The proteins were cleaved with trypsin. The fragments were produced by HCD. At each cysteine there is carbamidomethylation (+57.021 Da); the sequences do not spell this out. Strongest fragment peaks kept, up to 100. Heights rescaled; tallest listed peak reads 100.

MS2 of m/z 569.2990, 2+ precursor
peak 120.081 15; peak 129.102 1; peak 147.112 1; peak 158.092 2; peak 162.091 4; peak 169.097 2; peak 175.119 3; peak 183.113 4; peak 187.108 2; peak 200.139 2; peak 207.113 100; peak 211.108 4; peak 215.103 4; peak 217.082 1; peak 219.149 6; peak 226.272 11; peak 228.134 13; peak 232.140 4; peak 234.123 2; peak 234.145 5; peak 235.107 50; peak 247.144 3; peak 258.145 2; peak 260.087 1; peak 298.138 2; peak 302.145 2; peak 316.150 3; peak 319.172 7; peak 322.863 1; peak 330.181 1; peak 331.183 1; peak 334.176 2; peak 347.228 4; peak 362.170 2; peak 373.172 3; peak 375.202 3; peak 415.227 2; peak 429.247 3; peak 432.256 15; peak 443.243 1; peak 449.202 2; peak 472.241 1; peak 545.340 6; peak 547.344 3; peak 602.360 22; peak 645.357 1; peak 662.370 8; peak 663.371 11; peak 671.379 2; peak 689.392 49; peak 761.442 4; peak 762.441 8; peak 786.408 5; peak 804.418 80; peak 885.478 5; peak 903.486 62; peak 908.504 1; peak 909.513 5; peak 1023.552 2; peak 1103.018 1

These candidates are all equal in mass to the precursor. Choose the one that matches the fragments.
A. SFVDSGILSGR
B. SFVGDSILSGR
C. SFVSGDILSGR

A, that is, SFVDSGILSGR. The matched b and y ions number 12 for A, 9 for B and 9 for C.

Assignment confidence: high
Assignments:
- 207.113: a2
- 804.418: y8
- 903.486: y9
- 235.107: b2
- 689.392: y7
- 602.360: y6
- 432.256: y4
- 120.081: immonium F
- 319.172: y3
- 545.340: y5
- 219.149: int FV-CO
- 786.408: y8-H2O
- 885.478: y9-H2O
- 232.140: y2
- 215.103: int VD
- 175.119: y1
- 247.144: int FV
- 373.172: int DSGI
- 334.176: b3
- 258.145: int SGI
- 415.227: y4-NH3
- 302.145: y3-NH3
- 362.170: int FVD
- 671.379: y7-H2O
- 449.202: b4
- 187.108: int VD-CO
- 158.092: y1-NH3
- 443.243: y9-H2O(2+)
- 260.087: int DSG